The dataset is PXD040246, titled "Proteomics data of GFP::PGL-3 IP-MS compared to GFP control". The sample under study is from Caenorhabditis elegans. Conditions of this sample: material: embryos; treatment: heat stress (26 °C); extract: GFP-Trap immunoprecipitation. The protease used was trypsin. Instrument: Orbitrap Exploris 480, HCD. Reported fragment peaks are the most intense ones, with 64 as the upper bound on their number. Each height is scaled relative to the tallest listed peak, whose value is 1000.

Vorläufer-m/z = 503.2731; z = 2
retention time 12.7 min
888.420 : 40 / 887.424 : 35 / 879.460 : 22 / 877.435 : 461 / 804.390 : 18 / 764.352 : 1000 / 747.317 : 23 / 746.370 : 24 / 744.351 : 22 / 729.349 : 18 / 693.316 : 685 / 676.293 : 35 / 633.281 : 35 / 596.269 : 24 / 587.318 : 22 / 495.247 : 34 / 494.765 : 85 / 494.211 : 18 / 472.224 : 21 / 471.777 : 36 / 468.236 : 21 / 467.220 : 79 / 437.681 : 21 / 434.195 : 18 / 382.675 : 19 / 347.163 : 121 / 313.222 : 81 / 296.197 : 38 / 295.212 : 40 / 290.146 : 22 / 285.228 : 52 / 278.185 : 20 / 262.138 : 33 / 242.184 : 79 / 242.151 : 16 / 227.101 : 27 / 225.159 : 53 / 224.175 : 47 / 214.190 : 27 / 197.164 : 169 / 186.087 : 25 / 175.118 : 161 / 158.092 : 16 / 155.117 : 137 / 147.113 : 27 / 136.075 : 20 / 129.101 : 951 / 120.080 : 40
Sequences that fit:
  KIAPEYER [99%]
Chemical formula: C45H72N12O14
Error: +2.5 ppm
Matched intensity: 62%
Protein's organism: Caenorhabditis elegans
Fragment assignments:
136.075	immonium Y
158.092	y1-NH3
175.118	y1
214.190	a2
224.175	b2-H2O
225.159	b2-NH3
227.101	PE internal
242.184	b2
285.228	a3
295.212	b3-H2O
296.197	b3-NH3
313.222	b3
347.163	y5++
382.675	y6++
467.220	y3
596.269	y4
676.293	y5-NH3
693.316	y5
747.317	y6-NH3
764.352	y6
877.435	y7